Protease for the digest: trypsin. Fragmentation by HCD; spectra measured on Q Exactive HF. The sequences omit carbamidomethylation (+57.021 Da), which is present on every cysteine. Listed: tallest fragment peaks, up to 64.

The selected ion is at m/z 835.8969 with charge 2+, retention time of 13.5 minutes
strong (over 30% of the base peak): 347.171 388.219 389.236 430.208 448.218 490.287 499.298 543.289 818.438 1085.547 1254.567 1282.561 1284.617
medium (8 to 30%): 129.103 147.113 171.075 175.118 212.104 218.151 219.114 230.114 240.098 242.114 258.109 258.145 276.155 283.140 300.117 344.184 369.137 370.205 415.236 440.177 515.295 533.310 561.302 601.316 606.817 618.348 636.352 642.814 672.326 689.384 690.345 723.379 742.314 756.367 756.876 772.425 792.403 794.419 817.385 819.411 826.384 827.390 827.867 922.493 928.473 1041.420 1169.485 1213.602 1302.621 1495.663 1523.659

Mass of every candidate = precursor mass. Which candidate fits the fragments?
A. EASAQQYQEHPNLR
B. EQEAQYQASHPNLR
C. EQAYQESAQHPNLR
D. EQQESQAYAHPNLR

The answer is B, EQEAQYQASHPNLR.

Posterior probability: 0.99
Labelled peaks:
m/z 175.118: y_1
m/z 499.298: y_4
m/z 636.352: y_5
m/z 723.379: y_6
m/z 794.419: y_7
m/z 922.493: y_8
m/z 1085.547: y_9
m/z 1213.602: y_10
m/z 642.814: y_11++
m/z 258.109: b_2
m/z 240.098: b_2-H2O
m/z 369.137: b_3-H2O
m/z 440.177: b_4-H2O
m/z 230.114: a_2
m/z 827.390: parent-NH3++